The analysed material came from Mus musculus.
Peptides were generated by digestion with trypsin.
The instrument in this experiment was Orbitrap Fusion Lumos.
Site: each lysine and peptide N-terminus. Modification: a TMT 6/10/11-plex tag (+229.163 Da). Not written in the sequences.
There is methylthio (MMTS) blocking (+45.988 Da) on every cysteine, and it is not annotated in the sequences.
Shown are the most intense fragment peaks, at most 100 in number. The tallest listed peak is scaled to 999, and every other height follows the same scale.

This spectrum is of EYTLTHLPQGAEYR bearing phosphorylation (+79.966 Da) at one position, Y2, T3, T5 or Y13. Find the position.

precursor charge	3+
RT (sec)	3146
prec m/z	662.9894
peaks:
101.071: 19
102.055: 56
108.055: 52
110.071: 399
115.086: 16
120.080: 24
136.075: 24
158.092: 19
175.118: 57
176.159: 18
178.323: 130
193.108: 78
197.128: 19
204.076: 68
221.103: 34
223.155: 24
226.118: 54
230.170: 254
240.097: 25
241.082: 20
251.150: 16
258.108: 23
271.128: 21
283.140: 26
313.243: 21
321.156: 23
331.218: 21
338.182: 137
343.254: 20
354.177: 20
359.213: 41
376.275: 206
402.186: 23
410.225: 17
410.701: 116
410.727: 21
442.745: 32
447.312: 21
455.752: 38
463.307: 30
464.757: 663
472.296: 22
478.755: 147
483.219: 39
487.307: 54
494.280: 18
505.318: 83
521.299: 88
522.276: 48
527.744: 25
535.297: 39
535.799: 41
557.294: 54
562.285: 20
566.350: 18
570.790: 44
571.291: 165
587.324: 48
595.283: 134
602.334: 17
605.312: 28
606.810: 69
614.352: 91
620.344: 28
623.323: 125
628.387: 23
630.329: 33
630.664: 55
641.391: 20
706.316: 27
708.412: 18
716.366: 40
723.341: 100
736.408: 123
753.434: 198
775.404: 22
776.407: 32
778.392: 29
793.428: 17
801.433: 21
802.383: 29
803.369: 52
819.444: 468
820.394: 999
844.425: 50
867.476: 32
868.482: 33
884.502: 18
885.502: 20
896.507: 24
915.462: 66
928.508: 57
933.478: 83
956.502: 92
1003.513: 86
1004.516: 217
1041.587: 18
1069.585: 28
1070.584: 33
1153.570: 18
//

The modification must be on T5, not on T3, to fit b3 at 623.323 and b4 at 736.408. Localization to T5 is in line with b2 at 522.276, b3 at 623.323 and b4 at 736.408; localization to Y2 is not. T5, not Y13, is consistent with y2 at 338.182, y5 at 595.283 and y7 at 820.394. It sits on T5: EYTLT(ph)HLPQGAEYR.

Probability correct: 99%
Assignments:
101.071	Q immonium
102.055	E immonium
110.071	H immonium
136.075	Y immonium
158.092	y1-NH3
175.118	y1
223.155	internal HL-CO
226.118	internal PQ
230.170	whole tag
240.097	internal GAE-H2O
251.150	internal HL
258.108	internal GAE
283.140	internal PQG
321.156	y2-NH3
331.218	a1
338.182	y2
354.177	internal PQGA
359.213	b1
402.186	y7-NH3++
410.701	y7++
478.755	b6-H3PO4++
483.219	internal PQGAE
494.280	a2
522.276	b2
527.744	b6++
535.297	b7-H3PO4++
535.799	b7-H3PO4++ isotope
595.283	y5
605.312	b3-H2O
623.323	b3
630.329	prec-H3PO4+++
630.664	prec-H3PO4+++ isotope
706.316	y6-NH3
708.412	a4
723.341	y6
736.408	b4
776.407	b12-H3PO4++
802.383	y7-H2O
803.369	y7-NH3
819.444	b5-H3PO4
820.394	y7
915.462	y8-H2O
933.478	y8
956.502	b6-H3PO4
1069.585	b7-H3PO4
1070.584	b7-H3PO4 isotope
1153.570	y10-H3PO4